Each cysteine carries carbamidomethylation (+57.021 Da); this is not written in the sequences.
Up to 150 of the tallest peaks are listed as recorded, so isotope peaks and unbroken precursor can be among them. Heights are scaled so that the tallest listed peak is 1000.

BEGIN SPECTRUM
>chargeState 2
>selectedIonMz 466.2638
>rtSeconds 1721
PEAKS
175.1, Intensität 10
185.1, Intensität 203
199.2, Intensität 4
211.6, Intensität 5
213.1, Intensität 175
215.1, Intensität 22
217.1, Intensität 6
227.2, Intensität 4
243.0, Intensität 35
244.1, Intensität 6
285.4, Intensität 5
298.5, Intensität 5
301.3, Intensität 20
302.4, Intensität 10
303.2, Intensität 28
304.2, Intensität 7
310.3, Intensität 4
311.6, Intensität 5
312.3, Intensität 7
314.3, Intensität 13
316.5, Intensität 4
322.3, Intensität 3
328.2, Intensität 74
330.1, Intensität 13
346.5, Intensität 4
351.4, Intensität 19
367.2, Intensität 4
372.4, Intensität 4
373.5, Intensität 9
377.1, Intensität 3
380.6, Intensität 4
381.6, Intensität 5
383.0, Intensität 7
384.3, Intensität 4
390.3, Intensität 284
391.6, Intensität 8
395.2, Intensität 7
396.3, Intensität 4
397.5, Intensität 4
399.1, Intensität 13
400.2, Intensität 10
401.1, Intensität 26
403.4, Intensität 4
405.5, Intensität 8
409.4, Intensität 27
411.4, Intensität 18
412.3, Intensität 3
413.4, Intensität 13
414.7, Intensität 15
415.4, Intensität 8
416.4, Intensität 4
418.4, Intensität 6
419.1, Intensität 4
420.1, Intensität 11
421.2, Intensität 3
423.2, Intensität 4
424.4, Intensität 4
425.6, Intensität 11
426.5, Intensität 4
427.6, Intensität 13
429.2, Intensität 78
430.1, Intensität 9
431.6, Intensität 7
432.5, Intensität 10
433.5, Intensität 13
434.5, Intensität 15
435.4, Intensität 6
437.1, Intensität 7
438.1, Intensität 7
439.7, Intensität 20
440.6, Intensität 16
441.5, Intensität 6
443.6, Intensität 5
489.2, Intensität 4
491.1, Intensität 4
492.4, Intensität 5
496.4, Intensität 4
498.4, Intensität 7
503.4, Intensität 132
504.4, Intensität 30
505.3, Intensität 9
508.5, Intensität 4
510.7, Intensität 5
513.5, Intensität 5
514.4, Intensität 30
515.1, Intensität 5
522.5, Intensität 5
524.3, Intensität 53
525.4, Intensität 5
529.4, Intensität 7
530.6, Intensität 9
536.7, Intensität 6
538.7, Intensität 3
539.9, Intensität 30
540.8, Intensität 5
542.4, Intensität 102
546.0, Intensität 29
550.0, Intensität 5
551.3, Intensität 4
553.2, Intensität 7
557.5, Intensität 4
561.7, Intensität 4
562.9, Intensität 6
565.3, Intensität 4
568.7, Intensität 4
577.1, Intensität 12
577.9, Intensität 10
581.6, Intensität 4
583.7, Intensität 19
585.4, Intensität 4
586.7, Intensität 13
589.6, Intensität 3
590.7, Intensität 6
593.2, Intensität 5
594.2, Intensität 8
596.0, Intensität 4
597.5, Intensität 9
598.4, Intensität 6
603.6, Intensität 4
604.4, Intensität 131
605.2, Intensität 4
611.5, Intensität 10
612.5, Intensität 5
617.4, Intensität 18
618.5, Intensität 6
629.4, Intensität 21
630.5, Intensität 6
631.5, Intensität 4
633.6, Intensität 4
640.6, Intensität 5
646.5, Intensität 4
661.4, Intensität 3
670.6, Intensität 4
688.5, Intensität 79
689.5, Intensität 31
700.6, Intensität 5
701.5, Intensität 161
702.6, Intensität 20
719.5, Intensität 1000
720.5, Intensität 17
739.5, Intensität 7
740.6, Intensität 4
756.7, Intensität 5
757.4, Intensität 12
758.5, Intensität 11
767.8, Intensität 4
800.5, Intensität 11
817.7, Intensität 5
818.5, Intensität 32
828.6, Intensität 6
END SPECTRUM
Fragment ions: {"303.2": "y2", "390.3": "y3", "503.4": "y4", "604.4": "y5", "719.5": "y6", "818.5": "y7", "213.1": "b2", "328.2": "b3", "429.2": "b4", "542.4": "b5", "629.4": "b6", "701.5": "y6-H2O", "524.3": "b5-H2O", "185.1": "a2", "514.4": "a5", "430.1": "b4 isotope", "504.4": "y4 isotope", "525.4": "b5-H2O isotope", "630.5": "b6 isotope", "702.6": "y6-H2O isotope", "720.5": "y6 isotope"}
Candidate: LVDTLSQR [99%]
Modifications: none
Elemental formula: C39H70N12O14
Explained intensity: 70%
Precursor neutral mass: 930.513 Da
Residues whose order the peaks leave open: Q7-R8

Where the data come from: Origin (species): Rattus norvegicus. The sample: material: brain membranes; extract: affinity purified protein complexes, in-gel tryptic digest. Cleavage enzyme: trypsin. Data were collected on LTQ Orbitrap Elite. Expect fragment mass errors of up to 0.5 m/z.